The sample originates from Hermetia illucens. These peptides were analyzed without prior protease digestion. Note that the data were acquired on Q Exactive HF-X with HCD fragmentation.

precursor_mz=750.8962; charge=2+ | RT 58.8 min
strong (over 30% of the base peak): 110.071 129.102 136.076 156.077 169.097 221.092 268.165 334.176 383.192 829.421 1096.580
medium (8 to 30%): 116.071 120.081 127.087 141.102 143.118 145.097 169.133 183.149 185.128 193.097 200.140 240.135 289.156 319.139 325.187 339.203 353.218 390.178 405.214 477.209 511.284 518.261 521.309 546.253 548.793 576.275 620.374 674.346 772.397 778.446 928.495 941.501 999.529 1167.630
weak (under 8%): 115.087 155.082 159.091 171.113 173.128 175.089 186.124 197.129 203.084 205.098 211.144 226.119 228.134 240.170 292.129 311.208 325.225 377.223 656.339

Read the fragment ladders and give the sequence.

The precursor is at m/z 750.8962, its charge is 2+, and its neutral mass is 1499.778 Da.

y ladder from the C-terminus, baseline water + proton = 19.018:
y1 156.077: +137.059 = H
y2 319.139: +163.062 = Y
y3 390.178: +71.039 = A
y4 477.209: +87.031 = S
y5 576.275: +99.066 = V
y7 772.397: +196.122 = a gap (could be P + V, in either order)
y8 829.421: +57.024 = G
y9 928.495: +99.074 = V
y10 999.529: +71.034 = A
y11 1096.580: +97.051 = P
y12 1167.630: +71.050 = A
Step from the last y ion to MH+: 333.16 = a gap (could be F + W, in either order)

b ladder from the N-terminus, baseline proton = 1.007:
b2 221.092: +220.085 = a gap (could be G + Y, in either order)
b3 334.176: +113.084 = L/I
b4 405.214: +71.038 = A

What the steps support is [gap 220.085]LAPAVG[gap 196.122]VSAYH; they leave the rest open. L stands for leucine or isoleucine, which have the same mass.

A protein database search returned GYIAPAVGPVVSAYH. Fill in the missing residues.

GY weighs 220.085, for the gap of 220.085.
PV weighs 196.121, for the gap of 196.122.
The peptide's calculated mass is 1499.777 Da.

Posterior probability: 99%
Ion assignments: 110.07 = imm. H; 127.09 = int GP-CO; 136.08 = imm. Y; 141.10 = int AP-CO; 143.12 = int AV-CO; 155.08 = int GP; 156.08 = y(1); 169.10 = int AP; 169.13 = int PV-CO; 171.11 = int AV; 185.13 = int IA; 193.10 = a(2); 197.13 = int PV; 203.08 = b(2)-H2O; 221.09 = b(2); 228.13 = int AVG; 240.14 = int APA; 268.17 = int PAV; 319.14 = y(2); 325.19 = int PAVG; 334.18 = b(3); 339.20 = int APAV; 353.22 = int IAPA; 390.18 = y(3); 405.21 = b(4); 477.21 = y(4); 521.31 = int PAVGPV; 548.79 = y(11)²⁺; 576.28 = y(5); 772.40 = y(7); 829.42 = y(8); 928.50 = y(9); 999.53 = y(10); 1096.58 = y(11); 1167.63 = y(12)